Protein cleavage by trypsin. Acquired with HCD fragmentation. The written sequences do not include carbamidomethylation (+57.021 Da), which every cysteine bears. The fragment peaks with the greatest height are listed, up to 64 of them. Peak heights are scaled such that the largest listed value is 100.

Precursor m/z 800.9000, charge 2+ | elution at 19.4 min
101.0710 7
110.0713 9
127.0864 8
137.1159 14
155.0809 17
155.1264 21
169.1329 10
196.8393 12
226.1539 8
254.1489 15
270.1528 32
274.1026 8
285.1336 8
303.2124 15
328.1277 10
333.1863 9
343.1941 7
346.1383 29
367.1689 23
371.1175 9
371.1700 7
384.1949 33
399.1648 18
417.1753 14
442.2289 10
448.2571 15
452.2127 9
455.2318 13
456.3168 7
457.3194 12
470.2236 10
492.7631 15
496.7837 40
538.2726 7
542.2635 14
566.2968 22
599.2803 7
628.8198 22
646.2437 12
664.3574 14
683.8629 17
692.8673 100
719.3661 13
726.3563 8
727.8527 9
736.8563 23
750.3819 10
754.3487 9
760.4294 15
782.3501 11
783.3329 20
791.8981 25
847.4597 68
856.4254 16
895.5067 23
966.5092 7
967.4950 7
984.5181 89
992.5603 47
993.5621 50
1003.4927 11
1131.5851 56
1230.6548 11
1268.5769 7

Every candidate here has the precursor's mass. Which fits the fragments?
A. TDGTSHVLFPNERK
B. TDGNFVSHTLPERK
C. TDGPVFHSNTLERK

Best fit: C
Matching b and y ions: 6 for A, 6 for B and 15 for C.

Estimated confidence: high
Peak labels:
imm. H	110.0713
int GP-28	127.0864
int GP	155.0809
int GPV	254.1489
b3	274.1026
int FH	285.1336
y2	303.2124
a5	442.2289
b5-18	452.2127
b5	470.2236
y8^2	492.7631
y9^2	566.2968
b6-18	599.2803
y11^2	664.3574
y12-18^2	683.8629
y12^2	692.8673
a7	726.3563
b13^2	727.8527
y13^2	750.3819
b7	754.3487
y6	760.4294
p-18^2	791.8981
y7	847.4597
y8-18	966.5092
y8-17	967.4950
y8	984.5181
y9	1131.5851
y10	1230.6548